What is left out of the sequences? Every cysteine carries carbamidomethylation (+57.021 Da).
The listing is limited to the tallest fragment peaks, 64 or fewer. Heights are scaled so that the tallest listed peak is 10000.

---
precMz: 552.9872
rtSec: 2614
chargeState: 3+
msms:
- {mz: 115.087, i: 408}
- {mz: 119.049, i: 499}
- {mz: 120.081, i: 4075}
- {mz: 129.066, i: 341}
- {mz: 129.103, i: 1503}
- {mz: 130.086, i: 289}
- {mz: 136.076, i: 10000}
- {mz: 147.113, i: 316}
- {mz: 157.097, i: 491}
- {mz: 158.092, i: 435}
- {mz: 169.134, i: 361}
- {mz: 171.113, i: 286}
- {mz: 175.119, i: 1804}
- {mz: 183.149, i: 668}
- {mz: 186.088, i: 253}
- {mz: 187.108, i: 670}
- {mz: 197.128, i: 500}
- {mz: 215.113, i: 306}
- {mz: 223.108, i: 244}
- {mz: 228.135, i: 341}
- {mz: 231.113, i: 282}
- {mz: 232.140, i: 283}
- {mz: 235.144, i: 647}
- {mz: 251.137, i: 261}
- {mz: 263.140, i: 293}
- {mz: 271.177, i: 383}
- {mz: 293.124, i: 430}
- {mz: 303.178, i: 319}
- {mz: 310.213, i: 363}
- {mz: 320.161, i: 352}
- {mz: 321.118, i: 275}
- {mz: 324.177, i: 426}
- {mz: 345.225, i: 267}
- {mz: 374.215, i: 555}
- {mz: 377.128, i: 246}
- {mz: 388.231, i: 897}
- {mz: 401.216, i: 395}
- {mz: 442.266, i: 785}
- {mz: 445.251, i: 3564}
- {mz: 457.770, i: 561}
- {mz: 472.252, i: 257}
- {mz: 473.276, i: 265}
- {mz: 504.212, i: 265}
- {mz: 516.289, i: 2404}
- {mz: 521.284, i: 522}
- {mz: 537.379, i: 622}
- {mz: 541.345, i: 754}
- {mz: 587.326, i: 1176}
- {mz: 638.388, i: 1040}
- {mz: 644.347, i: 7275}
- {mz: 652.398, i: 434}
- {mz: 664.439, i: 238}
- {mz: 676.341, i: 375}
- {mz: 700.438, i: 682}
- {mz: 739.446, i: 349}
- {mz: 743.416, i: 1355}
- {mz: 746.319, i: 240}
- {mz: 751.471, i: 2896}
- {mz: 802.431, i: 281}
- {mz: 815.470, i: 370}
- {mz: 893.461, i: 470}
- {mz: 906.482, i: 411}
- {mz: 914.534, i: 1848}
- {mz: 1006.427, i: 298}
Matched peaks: y_1 +R (175.119) | y_2 +G (232.140) | y_4 +GV (388.231) | y_5 +G (445.251) | y_6 +A (516.289) | y_7 +A (587.326) | y_8 +G (644.347) | y_9 +V (743.416) | y_10 +Y (906.482) | b_4 (442.266) | b_6 +PV (638.388) | b_7 +L (751.471) | b_8 +Y (914.534) | b_8 2+ (457.770) | y_1-NH3 (158.092) | y_2-NH3 (215.113) | a_2 (187.108) | int(GA) (129.066) | int(VG-CO) (129.103) | int(VG) (157.097) | int(VP-CO) (169.134) | int(AGG) (186.088) | int(VP) (197.128) | int(VGA) (228.135) | int(YV-CO) (235.144) | int(YV) (263.140) | int(PVL) (310.213) | int(YVG) (320.161) | int(PVLY) (473.276) | imm Y (136.076)
Proposed peptide: DVKVPVLYVGAAGGVGR
Confidence: 99%
Modified residues: none | Matched intensity: 72% | Observed mass: 1655.940 Da | Residues whose order the peaks leave open: D1-V4, P5-V6, G14-V15

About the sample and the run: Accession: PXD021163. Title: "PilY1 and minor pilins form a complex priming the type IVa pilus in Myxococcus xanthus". The sample is from Myxococcus xanthus DK 1622. Sample details: strain: DK1622 derivative. The digestion used trypsin. The mass spectrometer used for acquisition was Q Exactive.